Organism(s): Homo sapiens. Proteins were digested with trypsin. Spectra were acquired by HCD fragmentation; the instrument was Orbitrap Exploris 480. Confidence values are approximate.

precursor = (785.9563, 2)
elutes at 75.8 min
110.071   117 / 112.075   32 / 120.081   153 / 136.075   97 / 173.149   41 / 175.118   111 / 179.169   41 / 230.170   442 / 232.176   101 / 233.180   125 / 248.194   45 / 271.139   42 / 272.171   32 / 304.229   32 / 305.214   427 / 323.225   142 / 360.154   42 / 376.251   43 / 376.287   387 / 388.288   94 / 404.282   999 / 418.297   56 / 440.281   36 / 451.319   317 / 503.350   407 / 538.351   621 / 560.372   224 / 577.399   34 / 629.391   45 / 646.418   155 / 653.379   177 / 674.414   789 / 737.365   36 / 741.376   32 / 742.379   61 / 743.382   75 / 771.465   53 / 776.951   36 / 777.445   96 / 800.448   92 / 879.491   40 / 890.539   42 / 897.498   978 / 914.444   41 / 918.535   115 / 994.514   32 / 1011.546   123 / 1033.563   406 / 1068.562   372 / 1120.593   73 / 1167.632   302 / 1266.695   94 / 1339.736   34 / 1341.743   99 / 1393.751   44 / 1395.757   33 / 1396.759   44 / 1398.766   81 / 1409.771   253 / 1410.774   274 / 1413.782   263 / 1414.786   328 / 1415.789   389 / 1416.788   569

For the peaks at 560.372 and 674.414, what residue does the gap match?
The residue mass of asparagine (N) is 114.043, which matches the gap of 114.042.

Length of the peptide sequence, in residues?
Length: 9 residues.

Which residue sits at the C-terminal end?
That is lysine (K).

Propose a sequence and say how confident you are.
1. (tmtpro)-VVGNPFDSK(tmtpro) (0.99)

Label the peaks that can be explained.
120.08 [imm. F]; 271.14 [VGN internal]; 305.21 [intact tag]; 360.15 [PFD internal]; 376.29 [a1]; 404.28 [b1]; 451.32 [y1]; 503.35 [b2]; 538.35 [y2]; 560.37 [b3]; 646.42 [a4]; 653.38 [y3]; 674.41 [b4]; 771.47 [b5]; 776.95 [prec-H2O^2]; 777.45 [prec-NH3^2]; 800.45 [y4]; 879.49 [y5-H2O]; 890.54 [a6]; 897.50 [y5]; 918.54 [b6]; 994.51 [y6-NH3]; 1011.55 [y6]; 1033.56 [b7]; 1068.56 [y7]; 1120.59 [b8]; 1167.63 [y8]

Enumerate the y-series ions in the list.
y1, y2, y3, y4, y5, y6, y7 and y8.